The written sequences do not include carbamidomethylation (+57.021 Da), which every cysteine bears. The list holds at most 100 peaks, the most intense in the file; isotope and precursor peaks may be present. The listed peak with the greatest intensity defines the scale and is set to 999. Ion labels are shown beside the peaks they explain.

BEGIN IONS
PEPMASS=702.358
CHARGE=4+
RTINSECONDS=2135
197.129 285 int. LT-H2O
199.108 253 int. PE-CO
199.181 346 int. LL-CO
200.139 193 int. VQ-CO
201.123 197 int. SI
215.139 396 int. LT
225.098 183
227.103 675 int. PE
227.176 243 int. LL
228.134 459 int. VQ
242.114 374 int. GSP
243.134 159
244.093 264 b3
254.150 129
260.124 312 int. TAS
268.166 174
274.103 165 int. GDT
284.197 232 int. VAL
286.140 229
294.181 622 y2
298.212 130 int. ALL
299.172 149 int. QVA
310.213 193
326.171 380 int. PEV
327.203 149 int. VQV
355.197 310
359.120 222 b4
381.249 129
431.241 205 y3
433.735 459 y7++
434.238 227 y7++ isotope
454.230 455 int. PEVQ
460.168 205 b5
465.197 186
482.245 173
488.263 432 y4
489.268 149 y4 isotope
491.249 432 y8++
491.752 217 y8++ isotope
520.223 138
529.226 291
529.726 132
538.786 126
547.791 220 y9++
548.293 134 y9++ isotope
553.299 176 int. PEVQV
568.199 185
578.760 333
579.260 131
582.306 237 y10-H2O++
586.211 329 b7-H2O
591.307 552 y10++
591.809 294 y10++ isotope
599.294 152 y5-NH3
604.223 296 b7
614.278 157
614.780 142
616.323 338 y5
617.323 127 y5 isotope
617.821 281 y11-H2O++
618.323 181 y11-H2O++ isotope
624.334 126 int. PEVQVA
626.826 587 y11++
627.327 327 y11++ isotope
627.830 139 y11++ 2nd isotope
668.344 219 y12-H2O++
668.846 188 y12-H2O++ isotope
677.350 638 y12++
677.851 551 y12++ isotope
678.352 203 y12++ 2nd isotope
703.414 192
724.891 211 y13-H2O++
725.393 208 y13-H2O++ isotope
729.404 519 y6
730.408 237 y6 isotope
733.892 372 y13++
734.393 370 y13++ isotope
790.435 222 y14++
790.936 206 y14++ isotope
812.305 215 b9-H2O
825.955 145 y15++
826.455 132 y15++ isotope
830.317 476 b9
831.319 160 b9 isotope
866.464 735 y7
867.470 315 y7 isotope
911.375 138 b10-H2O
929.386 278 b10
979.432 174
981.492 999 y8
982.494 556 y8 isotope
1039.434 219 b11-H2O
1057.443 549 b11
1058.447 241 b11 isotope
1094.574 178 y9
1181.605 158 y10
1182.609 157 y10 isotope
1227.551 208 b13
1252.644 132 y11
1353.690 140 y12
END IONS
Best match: GEGDTGSPEVQVALLTASIN(deam)HLQGHFK
ID confidence: 99%
Competing matches: n/a
PTMs: deamidation on N20
Molecular formula: C122H192N34O42
Explained intensity: 86%
Backbone bonds with an ion: 21 of 26
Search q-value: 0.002
Observed mass: 2805.403 Da
Residues the ladder does not order: G1-G3, G6-S7, P8-E9, F26-K27

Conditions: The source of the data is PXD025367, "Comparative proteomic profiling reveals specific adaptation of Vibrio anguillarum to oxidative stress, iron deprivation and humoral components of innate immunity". Sample source (organism): Vibrio anguillarum. Digestion enzyme: trypsin. The mass spectrometer used was Q Exactive, with HCD as the fragmentation method.